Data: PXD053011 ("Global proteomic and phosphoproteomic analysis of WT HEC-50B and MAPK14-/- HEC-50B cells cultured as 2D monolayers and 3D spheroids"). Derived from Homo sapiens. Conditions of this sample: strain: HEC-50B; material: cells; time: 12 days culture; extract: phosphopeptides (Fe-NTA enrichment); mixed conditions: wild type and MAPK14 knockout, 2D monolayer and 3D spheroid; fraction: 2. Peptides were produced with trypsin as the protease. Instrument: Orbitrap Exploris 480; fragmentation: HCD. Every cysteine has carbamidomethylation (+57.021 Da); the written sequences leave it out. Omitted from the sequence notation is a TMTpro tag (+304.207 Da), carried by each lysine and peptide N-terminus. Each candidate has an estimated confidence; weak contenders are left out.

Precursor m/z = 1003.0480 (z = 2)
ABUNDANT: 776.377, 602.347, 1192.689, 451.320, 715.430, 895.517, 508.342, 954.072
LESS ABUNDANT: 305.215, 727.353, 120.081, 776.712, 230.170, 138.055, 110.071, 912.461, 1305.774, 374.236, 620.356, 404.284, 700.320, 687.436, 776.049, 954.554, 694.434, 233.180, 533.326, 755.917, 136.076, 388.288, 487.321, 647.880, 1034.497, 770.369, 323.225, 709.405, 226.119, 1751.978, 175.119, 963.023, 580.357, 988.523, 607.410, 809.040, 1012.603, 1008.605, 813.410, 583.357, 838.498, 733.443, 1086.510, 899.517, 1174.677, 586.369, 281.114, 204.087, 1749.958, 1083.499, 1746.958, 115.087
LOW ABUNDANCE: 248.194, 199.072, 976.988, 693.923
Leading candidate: S(ph)LDLPSIGGSSVGK 99%
Molecular formula: C72[13C]14H148N17[15N]4O30P
Theoretical neutral mass: 2004.0790 Da
Precursor mass error: +1.2 ppm
Explained intensity: 40%
Source protein: Synergin gamma (SYNRG, Q9UMZ2)
Organism: Homo sapiens
Observed mass: 2004.081 Da
Residues the ladder does not order: S1-D3, P5-S6, G9-S10
Marked peaks: 451.320 -> y(1)+, 508.342 -> y(2)+, 607.410 -> y(3)+, 694.434 -> y(4)+, 838.498 -> y(6)+, 895.517 -> y(7)+, 1008.605 -> y(8)+, 1192.689 -> y(10)+, 1305.774 -> y(11)+, 700.320 -> b(3)+, 813.410 -> b(4)+, 1174.677 -> y(10)-H2O+, 487.321 -> b(2)-H3PO4+, 602.347 -> b(3)-H3PO4+, 715.430 -> b(4)-H3PO4+, 899.517 -> b(6)-H3PO4+, 1012.603 -> b(7)-H3PO4+, 305.215 -> cleaved tag